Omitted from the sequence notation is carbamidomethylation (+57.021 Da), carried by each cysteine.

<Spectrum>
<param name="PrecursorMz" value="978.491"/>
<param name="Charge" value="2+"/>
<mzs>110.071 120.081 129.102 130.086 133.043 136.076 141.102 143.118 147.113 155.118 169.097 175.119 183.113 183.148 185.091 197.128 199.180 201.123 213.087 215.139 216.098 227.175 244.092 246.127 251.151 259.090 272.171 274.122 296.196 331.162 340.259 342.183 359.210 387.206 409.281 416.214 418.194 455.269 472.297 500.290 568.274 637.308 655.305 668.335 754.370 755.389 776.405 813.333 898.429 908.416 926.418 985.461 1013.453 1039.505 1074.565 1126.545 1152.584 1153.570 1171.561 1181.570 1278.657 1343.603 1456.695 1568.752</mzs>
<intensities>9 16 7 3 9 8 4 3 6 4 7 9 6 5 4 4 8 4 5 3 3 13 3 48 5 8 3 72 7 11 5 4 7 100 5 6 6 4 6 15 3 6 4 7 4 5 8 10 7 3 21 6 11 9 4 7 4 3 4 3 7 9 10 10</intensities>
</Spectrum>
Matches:
1) CLLLLGDSVTTDHISPAGS, probability 99%
Modified residues: only the fixed ones
Molecular formula: C83H138N22O30S
Explained intensity: 61%
Cleavages seen: 9 of 18
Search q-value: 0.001
Observed mass: 1954.967 Da
Cleavage: one end was not made by the enzyme
Order not fixed by the main ion series: C1-L2, G6-D7, S8-V9, T10-D12, H13-I14, P16-S19
What each peak is: 331.16 is y4+ | 418.19 is y5+ | 668.34 is y7+ | 985.46 is y10+ | 1171.56 is y12+ | 1343.60 is y14+ | 1456.70 is y15+ | 274.12 is b2+ | 387.21 is b3+ | 500.29 is b4+ | 216.10 is y3-H2O+ | 133.04 is a1+ | 246.13 is a2+ | 359.21 is a3+ | 472.30 is a4+ | 141.10 is PA-CO internal | 169.10 is PA internal | 183.11 is VT-H2O internal | 185.09 is SP internal | 199.18 is LL-CO internal | 201.12 is VT internal | 227.18 is LL internal | 251.15 is HI internal | 340.26 is LLL internal | 110.07 is Imm-H

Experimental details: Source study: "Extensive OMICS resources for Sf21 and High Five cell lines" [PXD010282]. Species in the dataset: Spodoptera frugiperda and Trichoplusia ni. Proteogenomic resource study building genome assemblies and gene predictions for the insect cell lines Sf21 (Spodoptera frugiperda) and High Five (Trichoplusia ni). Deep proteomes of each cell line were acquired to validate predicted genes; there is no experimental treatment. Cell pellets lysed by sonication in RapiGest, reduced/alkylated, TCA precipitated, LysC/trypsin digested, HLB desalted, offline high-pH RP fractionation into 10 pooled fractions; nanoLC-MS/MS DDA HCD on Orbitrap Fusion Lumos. Sample conditions: strain: Sf21; material: cells; extract: tryptic peptides, high pH reversed-phase prefractionated; method: MaxQuant Andromeda peak list, HCD FTMS. Enzymatic digestion was performed using trypsin. Note that fragments of known charge are reported as if singly charged.